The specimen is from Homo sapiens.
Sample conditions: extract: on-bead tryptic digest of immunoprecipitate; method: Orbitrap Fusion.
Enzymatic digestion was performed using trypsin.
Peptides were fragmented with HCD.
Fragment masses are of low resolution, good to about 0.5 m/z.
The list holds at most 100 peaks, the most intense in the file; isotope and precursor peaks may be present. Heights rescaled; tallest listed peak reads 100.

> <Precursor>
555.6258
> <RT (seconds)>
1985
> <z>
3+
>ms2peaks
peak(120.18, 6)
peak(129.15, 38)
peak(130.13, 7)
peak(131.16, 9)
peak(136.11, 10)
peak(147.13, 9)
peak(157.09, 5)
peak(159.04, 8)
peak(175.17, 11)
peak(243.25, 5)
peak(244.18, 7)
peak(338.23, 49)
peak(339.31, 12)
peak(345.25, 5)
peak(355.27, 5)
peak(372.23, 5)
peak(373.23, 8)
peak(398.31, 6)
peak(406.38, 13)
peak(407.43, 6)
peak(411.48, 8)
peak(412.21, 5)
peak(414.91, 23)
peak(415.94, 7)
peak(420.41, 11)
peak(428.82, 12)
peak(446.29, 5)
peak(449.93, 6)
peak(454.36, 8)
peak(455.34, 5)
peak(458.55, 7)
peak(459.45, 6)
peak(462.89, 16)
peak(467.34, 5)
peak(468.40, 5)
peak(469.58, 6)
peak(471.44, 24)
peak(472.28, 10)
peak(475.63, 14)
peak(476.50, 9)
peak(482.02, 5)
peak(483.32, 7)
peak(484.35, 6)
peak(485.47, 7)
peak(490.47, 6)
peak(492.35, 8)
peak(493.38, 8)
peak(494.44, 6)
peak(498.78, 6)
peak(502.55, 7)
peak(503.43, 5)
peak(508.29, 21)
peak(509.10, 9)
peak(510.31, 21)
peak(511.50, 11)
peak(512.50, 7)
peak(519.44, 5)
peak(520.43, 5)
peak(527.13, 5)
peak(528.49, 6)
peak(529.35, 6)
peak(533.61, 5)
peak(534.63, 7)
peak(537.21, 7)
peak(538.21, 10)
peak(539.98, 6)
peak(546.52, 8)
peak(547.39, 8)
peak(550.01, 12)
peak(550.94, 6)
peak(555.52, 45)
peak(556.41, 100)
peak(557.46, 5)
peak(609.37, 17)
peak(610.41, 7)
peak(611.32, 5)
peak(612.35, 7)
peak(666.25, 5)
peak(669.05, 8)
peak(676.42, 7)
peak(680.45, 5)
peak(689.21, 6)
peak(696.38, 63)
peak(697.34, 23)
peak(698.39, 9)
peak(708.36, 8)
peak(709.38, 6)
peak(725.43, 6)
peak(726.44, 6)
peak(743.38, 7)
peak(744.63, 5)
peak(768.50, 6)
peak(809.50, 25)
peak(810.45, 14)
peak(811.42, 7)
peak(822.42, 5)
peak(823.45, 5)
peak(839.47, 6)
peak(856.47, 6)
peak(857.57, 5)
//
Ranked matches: {"KDEKQNLLSVGDYR": "99%"}
Mods: none | Calculated mass: 1663.8529 Da | Error: +1.6 ppm | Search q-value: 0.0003 | Organism: Homo sapiens | Residues the ladder does not order: K1-D2, K4-N6, G11-D12
Peaks accounted for:
m/z 136.11: imm(Y)
m/z 157.09: y(1)-H2O+
m/z 175.17: y(1)+
m/z 244.18: b(2)+
m/z 338.23: y(2)+
m/z 345.25: a(3)+
m/z 372.23: b(6)++
m/z 373.23: b(3)+
m/z 428.82: b(7)++
m/z 483.32: b(4)-H2O+
m/z 485.47: b(8)++
m/z 510.31: y(4)+
m/z 609.37: y(5)+
m/z 610.41: y(5)+ 13C
m/z 612.35: b(5)-NH3+
m/z 696.38: y(6)+
m/z 697.34: y(6)+ 13C
m/z 725.43: b(6)-H2O+
m/z 726.44: b(6)-NH3+
m/z 743.38: b(6)+
m/z 809.50: y(7)+
m/z 810.45: y(7)+ 13C
m/z 856.47: b(7)+